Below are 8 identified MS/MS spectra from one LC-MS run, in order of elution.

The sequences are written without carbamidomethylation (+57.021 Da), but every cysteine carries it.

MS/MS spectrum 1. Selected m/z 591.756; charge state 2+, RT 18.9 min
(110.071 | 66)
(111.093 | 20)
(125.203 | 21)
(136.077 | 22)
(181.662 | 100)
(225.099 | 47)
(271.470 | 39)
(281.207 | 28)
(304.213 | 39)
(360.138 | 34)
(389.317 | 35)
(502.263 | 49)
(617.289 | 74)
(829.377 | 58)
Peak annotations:
502.263 y4
617.289 y5
829.377 y7
225.099 b2
110.071 Imm-H
Matches:
  HSEPDDEPTR	0.90
Modified residues: none; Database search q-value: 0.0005; Precursor neutral mass: 1181.497 Da; Order not shown by the fragments: H1-S2, P4-D5, E7-R10

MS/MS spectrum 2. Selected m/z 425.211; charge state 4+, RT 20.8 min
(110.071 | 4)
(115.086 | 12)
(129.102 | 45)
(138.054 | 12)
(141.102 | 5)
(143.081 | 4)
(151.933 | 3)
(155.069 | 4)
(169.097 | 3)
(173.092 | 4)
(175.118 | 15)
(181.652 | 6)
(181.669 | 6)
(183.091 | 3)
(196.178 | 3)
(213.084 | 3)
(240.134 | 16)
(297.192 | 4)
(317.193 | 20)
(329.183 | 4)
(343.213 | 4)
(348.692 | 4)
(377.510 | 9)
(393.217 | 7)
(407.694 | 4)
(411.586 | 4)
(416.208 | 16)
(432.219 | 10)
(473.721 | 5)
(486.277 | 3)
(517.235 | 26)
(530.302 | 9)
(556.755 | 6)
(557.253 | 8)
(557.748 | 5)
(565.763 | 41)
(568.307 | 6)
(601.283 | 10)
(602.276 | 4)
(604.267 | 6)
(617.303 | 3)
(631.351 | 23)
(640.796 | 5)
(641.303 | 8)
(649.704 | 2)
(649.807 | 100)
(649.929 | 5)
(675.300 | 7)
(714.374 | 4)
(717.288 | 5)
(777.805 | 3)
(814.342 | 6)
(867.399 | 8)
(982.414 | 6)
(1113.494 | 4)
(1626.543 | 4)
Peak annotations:
175.118 y1
317.193 y3
432.219 y4
604.267 y6
675.300 y7
416.208 y8^2
473.721 y9^2
517.235 y10^2
565.763 y11^2
377.510 y11^3
601.283 y12^2
649.807 y13^2
143.081 b2
568.307 b6
407.694 y8-NH3^2
1113.494 y11-NH3
556.755 y11-H2O^2
557.253 y11-NH3^2
640.796 y13-H2O^2
240.134 b5-H2O^2
115.086 a2
141.102 internal PA-CO
169.097 internal PA
297.192 internal KPA
329.183 internal AEK
Matches:
  AAEKPAPSDRAGDDAAR	0.99
Modified residues: none; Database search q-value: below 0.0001; Precursor neutral mass: 1696.815 Da; Order not shown by the fragments: E3-K4, G12-D13

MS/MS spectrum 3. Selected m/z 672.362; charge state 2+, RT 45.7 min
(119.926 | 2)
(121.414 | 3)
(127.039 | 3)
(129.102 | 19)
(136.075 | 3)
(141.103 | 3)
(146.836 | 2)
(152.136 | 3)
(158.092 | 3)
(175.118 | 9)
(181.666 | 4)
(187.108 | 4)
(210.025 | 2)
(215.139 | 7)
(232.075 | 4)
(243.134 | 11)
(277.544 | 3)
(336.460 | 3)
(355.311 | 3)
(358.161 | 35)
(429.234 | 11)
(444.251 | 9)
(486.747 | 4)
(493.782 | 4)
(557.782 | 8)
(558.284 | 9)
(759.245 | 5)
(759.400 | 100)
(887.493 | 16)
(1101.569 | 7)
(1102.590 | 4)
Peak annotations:
175.118 y1
759.400 y7
887.493 y8
444.251 y8^2
493.782 y9^2
243.134 b2
358.161 b3
158.092 y1-NH3
215.139 a2
Matches:
  LEDVKPLSSAER	0.90
Modified residues: none; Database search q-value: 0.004; Precursor neutral mass: 1342.709 Da; Order not shown by the fragments: L1-E2, P6-E11

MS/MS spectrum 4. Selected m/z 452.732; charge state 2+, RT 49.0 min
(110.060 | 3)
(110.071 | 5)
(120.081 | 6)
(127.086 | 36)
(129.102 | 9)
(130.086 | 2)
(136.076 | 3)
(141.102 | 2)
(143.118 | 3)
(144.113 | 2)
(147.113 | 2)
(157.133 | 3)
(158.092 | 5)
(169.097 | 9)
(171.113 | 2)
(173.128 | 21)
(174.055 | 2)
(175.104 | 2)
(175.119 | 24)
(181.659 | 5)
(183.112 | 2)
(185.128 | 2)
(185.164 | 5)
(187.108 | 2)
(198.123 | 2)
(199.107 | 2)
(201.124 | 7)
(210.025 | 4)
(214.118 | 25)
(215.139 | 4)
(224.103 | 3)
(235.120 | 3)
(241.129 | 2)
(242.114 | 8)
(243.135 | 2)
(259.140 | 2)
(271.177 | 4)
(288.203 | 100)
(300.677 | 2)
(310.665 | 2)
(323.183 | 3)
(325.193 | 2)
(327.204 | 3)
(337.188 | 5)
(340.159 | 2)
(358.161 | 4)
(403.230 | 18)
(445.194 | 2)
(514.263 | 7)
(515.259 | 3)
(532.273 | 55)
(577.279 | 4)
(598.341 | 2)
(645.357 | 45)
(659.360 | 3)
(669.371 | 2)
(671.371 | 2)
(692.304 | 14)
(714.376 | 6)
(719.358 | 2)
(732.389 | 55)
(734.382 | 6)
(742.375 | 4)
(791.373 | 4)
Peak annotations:
175.119 y1
577.279 y4
692.304 y5
791.373 y6
158.092 y1-NH3
185.164 a2
Matches:
  LVDLCER	0.85
  something unlisted	0.15
Modified residues: only the fixed ones; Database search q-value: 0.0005; Precursor neutral mass: 903.449 Da; Order not shown by the fragments: L4-E6

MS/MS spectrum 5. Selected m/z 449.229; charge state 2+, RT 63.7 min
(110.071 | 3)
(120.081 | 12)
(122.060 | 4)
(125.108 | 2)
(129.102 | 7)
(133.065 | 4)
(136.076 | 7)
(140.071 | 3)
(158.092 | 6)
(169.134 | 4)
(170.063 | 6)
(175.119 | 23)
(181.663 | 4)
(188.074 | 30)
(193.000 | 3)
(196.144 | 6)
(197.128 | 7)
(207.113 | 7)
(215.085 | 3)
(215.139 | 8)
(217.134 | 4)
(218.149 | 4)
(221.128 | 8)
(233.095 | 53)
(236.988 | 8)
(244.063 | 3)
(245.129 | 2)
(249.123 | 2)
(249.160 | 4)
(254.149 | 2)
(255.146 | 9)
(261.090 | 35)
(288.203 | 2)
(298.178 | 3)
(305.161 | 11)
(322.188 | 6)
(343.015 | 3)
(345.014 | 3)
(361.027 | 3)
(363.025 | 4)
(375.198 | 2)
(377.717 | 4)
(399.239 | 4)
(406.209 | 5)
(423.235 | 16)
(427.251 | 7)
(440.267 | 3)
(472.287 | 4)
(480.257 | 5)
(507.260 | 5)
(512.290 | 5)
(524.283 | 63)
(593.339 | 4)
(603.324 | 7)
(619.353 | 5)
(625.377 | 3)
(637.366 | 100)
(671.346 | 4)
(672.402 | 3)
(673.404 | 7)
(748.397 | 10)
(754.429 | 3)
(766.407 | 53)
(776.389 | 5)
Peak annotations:
175.119 y1
322.188 y2
423.235 y3
524.283 y4
637.366 y5
766.407 y6
261.090 b2
158.092 y1-NH3
305.161 y2-NH3
406.209 y3-NH3
507.260 y4-NH3
619.353 y5-H2O
748.397 y6-H2O
375.198 y6-NH3^2
233.095 a2
197.128 internal IT-H2O
215.139 internal IT
221.128 internal TF-CO
249.123 internal TF
120.081 Imm-F
Matches:
  MEITTFR	0.99
Modified residues: none; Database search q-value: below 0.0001; Precursor neutral mass: 896.443 Da; Order not shown by the fragments: none

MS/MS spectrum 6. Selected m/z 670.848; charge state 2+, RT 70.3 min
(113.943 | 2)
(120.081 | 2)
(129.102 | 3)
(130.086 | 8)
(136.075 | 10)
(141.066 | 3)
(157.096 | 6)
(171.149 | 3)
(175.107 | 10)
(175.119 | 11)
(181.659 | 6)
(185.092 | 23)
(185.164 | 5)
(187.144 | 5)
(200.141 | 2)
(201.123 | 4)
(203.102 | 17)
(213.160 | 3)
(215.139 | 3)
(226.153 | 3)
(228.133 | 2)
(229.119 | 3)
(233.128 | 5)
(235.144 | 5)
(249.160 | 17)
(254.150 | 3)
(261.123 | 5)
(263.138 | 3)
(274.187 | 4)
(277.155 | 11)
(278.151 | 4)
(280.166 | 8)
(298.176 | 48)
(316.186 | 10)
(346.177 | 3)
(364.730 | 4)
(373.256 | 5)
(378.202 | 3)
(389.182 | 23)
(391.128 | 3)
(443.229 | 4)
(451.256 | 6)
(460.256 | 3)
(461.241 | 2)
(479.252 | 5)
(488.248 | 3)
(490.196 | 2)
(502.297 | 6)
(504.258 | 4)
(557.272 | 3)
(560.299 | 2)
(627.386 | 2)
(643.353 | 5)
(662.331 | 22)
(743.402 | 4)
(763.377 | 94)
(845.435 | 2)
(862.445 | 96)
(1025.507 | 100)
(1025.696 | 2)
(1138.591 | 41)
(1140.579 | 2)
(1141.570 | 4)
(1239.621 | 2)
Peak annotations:
175.119 y1
274.187 y2
373.256 y3
502.297 y4
662.331 y5
763.377 y6
862.445 y7
1025.507 y8
1138.591 y9
203.102 b2
316.186 b3
479.252 b4
504.258 y8-H2O^2
185.092 b2-H2O
298.176 b3-H2O
461.241 b4-H2O
175.107 a2
451.256 a4
187.144 internal TL-CO
201.123 internal VT
215.139 internal TL
229.119 internal EV
235.144 internal YV-CO
249.160 internal LY-CO
263.138 internal YV
277.155 internal LY
378.202 internal TLY
391.128 internal TCE
490.196 internal VTCE
136.075 Imm-Y
Matches:
  TTLYVTCEVVR	0.99
Modified residues: only the fixed ones; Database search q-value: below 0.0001; Precursor neutral mass: 1339.681 Da; Order not shown by the fragments: none

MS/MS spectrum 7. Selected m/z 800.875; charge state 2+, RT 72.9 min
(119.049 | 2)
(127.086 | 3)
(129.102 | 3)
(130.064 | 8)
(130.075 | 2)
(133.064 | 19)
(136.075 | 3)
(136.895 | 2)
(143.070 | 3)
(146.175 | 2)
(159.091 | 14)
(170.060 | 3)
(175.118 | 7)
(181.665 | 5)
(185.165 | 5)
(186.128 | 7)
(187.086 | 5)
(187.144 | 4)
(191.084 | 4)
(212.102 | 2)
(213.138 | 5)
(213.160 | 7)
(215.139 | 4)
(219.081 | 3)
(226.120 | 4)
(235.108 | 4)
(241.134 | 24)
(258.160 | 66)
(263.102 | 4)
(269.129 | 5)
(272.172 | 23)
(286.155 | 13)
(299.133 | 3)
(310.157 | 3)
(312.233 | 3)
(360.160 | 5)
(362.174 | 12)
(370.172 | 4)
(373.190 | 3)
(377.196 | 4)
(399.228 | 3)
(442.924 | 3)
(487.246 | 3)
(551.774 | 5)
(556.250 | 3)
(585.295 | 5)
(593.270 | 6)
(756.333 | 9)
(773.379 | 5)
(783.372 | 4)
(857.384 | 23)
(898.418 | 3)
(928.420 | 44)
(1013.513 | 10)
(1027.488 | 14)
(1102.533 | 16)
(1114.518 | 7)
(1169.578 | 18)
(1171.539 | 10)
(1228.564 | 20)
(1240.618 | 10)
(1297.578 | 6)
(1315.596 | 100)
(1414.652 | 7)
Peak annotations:
175.118 y1
377.196 y3
593.270 y5
756.333 y6
857.384 y7
928.420 y8
1027.488 y9
1114.518 y10
1171.539 y11
1228.564 y12
1315.596 y13
1414.652 y14
286.155 b2
373.190 b3
1297.578 y13-H2O
556.250 b6-H2O
258.160 a2
136.075 Imm-Y
159.091 Imm-W
Matches:
  WVSGGSVATYSEAMR	0.99
Modified residues: none; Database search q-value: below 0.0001; Precursor neutral mass: 1599.735 Da; Order not shown by the fragments: S11-E12, A13-M14

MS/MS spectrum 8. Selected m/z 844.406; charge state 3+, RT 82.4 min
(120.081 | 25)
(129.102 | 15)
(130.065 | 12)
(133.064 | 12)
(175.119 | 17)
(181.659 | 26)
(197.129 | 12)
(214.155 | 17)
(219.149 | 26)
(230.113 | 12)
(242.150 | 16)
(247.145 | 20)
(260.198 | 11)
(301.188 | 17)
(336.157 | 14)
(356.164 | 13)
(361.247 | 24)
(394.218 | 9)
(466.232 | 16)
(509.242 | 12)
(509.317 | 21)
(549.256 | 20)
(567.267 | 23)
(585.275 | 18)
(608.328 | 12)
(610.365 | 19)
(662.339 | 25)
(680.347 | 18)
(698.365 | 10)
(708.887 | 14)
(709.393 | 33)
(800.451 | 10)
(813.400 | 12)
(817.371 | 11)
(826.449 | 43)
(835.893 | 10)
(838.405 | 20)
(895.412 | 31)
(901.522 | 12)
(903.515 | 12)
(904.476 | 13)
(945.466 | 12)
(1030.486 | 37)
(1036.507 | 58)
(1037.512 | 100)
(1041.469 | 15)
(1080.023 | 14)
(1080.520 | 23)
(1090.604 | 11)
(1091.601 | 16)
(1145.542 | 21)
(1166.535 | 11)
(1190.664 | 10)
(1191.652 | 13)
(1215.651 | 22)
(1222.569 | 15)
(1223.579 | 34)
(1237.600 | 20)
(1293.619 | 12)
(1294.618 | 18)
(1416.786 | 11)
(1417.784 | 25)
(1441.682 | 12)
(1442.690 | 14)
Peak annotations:
509.242 y4
1041.469 y9
1237.600 y11
817.371 y15^2
895.412 y17^2
1030.486 y20^2
1080.023 y21^2
1145.542 y22^2
242.150 b2
1294.618 b13
129.102 y1-H2O
356.164 b3-NH3
214.155 a2
838.405 p-H2O^3
1080.520 y21^2 isotope
Matches:
  QLMVGNVGVGSDHPVSVQSMCTTK	0.90
Modified residues: only the fixed ones; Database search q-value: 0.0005; Precursor neutral mass: 2530.196 Da; Order not shown by the fragments: Q1-L2, G5-V7, G8-V9, G10-H13, P14-V15, S16-M20, C21-K24

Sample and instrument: The sample is from Mycobacterium tuberculosis H37Rv. Proteins were cut into peptides with trypsin. Instrument = Orbitrap Eclipse.